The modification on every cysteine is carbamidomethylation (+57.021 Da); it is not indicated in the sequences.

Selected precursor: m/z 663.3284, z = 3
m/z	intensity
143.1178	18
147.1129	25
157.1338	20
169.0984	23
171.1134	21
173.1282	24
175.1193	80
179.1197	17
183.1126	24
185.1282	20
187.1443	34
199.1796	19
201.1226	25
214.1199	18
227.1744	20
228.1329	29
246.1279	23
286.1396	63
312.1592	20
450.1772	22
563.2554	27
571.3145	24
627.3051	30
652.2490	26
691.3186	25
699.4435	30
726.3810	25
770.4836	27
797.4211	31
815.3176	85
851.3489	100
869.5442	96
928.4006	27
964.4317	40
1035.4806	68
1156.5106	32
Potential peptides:
1. GAVPGTSAAAAVAICQLCDR: fairly confident
Modifications: only the fixed ones; Elemental formula: C81H138N26O28S2; Monoisotopic mass: 1986.9615 Da; Share of listed intensity explained: 33%; From protein: Tripartite motif-containing protein 67 (TRIM67, Q6ZTA4); Residues: 194-213; Protein's organism: Homo sapiens; Precursor neutral mass: 1986.963 Da; Residues whose order the peaks leave open: G1-V3, P4-V12, C18-D19
Peak labels: {"175.12": "y1 +R", "450.18": "y3 +CD", "563.26": "y4 +L", "691.32": "y5 +Q", "851.35": "y6 +C", "964.43": "y7 +I", "1035.48": "y8 +A", "228.13": "b3 +GAV", "214.12": "int(AAA)"}

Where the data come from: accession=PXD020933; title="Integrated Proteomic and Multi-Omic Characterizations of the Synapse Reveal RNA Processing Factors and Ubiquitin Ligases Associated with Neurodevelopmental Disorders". The study covers Homo sapiens and Mus musculus. Proteolysis: trypsin. Acquisition: HCD on Q Exactive.